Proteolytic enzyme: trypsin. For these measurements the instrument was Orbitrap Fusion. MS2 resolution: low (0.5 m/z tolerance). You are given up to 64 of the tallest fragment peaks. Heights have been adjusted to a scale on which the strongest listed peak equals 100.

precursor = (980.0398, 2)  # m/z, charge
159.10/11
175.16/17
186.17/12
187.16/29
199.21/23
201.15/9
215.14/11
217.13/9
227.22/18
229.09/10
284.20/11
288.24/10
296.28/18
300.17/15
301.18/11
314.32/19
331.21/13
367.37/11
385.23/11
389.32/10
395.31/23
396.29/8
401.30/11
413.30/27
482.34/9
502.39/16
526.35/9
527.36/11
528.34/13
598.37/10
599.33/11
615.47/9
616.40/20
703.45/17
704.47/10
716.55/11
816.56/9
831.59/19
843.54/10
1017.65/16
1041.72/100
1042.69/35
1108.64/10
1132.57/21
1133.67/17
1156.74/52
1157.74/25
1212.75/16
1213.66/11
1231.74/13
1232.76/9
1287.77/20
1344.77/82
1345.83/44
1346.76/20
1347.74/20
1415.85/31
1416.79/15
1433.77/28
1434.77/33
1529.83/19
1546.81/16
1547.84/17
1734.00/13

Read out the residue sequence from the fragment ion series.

Given a precursor m/z of 980.0398 and a charge of 2+, the neutral mass equals 1958.065 Da.

y series, read from the C-terminus, beginning at water plus a proton (19.018):
y(n) 389.32: +370.30 = a gap, not read here
y(n) 502.39: +113.07 = L/I
y(n) 616.40: +114.01 = N
y(n) 703.45: +87.05 = S
y(n) 816.56: +113.11 = L/I
y(n) 1017.65: +201.09 = possibly N + S
y(n) 1132.57: +114.92 = D
y(n) 1231.74: +99.17 = V
y(n) 1346.76: +115.02 = D
y(n) 1433.77: +87.01 = S
y(n) 1546.81: +113.04 = L/I
Step from the last y ion to MH+: 412.26 = a gap, not read here

b series | from N-terminus | start H+ (1.007):
b2 227.22: +226.21 = possibly E + P, or L/I + L/I
b3 314.32: +87.10 = S
b4 413.30: +98.98 = V
b5 526.35: +113.05 = L/I

These steps get as far as (226.21 Da)SVLSDVD(201.09 Da)LSNL(370.30 Da), leaving the gaps open. L is written for L/I.

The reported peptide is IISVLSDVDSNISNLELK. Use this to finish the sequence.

Gap 226.21 -> II (226.168)
Gap 201.09 -> SN (201.075)
Gap 370.30 -> ELK (370.222)
Whole peptide: calculated 1958.057 Da, measured 1958.065.

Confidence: 99%
Marked peaks:
1433.77  y(13)+
413.30  b(4)+
199.21  a(2)+
395.31  b(4)-H2O+
1132.57  y(10)+
616.40  y(5)+
1347.74  y(12)+ M+1
1346.76  y(12)+
1529.83  y(14)-NH3+
314.32  b(3)+
296.28  b(3)-H2O+
227.22  b(2)+
1547.84  y(14)+ M+1
1133.67  y(10)+ M+1
703.45  y(6)+
1017.65  y(9)+
502.39  y(4)+
1546.81  y(14)+
1231.74  y(11)+
385.23  a(4)+
599.33  y(5)-NH3+
389.32  y(3)+
598.37  y(5)-H2O+
526.35  b(5)+
1232.76  y(11)+ M+1
816.56  y(7)+
396.29  b(4)-H2O+ M+1